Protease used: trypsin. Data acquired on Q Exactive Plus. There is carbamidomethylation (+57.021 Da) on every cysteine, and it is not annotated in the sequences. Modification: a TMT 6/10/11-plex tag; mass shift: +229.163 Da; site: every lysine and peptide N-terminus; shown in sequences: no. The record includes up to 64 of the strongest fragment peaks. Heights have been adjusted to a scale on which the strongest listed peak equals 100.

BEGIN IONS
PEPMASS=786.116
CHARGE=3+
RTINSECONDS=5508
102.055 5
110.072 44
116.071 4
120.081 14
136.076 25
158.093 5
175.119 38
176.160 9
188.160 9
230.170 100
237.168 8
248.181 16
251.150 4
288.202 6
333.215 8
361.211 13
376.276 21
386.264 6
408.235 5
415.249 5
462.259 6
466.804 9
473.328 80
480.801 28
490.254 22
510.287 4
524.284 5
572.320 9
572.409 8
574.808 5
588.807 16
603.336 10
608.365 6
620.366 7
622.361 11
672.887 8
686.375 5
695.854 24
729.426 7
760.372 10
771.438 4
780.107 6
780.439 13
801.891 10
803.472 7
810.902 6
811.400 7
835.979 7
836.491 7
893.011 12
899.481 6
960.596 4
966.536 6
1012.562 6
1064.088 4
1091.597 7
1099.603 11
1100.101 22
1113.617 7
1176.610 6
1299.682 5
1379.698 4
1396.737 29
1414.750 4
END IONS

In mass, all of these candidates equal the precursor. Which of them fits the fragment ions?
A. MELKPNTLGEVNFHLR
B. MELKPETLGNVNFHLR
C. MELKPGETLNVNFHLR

Option: C; peptide: MELKPGETLNVNFHLR.

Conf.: 0.99
Ions assigned:
175.12,y1
288.20,y2
686.38,y5
899.48,y7
1012.56,y8
1113.62,y9
1299.68,y11
1396.74,y12
361.21,b1
490.25,b2
603.34,b3
960.60,b4
480.80,b4²⁺
622.36,b7²⁺
672.89,b8²⁺
729.43,b9²⁺
835.98,b11²⁺
893.01,b12²⁺
966.54,b13²⁺
1091.60,b15²⁺
158.09,y1-NH3
408.24,y3-NH3
1379.70,y12-NH3
333.22,a1
462.26,a2
780.11,parent-H2O³⁺
780.44,parent-NH3³⁺
251.15,HL internal
102.06,imm. E
110.07,imm. H
120.08,imm. F
230.17,intact tag